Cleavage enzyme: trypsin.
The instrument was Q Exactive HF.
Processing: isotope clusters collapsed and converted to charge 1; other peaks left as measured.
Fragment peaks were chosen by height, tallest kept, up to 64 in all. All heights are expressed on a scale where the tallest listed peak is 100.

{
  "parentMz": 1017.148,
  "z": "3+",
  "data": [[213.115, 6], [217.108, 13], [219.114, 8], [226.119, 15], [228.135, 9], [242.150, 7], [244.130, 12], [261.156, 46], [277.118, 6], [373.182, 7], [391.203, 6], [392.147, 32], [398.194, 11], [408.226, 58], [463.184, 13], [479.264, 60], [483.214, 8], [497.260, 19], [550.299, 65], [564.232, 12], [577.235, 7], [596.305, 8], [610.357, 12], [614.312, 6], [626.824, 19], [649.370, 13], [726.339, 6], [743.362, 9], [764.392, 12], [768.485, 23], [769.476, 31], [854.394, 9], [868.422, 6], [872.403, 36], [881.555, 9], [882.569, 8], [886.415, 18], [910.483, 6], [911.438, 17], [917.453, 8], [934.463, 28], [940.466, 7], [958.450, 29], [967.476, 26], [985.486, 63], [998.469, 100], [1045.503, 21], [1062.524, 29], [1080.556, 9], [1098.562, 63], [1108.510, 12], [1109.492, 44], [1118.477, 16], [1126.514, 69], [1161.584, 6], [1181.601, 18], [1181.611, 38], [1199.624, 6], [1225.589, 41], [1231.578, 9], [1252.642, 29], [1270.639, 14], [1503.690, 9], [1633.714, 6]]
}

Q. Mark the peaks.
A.
- y2+, 261.16
- y3+, 408.23
- y4+, 479.26
- y5+, 550.30
- y6+, 649.37
- y7+, 764.39
- y8+, 911.44
- y9+, 998.47
- y10+, 1126.51
- y11+, 1225.59
- y13+, 1503.69
- b6+, 614.31
- b7+, 743.36
- b8+, 872.40
- b9+, 985.49
- b10+, 1098.56
- b11+, 1199.62
- b12+, 1270.64
- y2-NH3+, 244.13
- y3-NH3+, 391.20
- y9-CH4SO+, 934.46
- y10-CH4SO+, 1062.52
- y10-H2O+, 1108.51
- y10-NH3+, 1109.49
- b5-H2O+, 483.21
- b6-H2O+, 596.31
- b7-NH3+, 726.34
- b8-H2O+, 854.39
- b9-H2O+, 967.48
- b10-H2O+, 1080.56
- b11-H2O+, 1181.60
- b12-H2O+, 1252.64
- internal AF, 219.11
- internal VQ, 228.14
- internal QL, 242.15
- internal FE, 277.12
- internal FED, 392.15
- internal AFED, 463.18

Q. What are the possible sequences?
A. VGTDQLEELITAFEDYVQSM(ox)DVAAFNK, 99%

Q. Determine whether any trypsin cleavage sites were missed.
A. Zero missed sites.

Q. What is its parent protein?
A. Elongation factor 1-beta (eef1b2, Q7ZV16), residues 198 to 224.

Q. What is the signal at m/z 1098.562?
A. m/z 1098.562 is labelled b10+, which refers to the first 10 residues (VGTDQLEELI), charge 1+.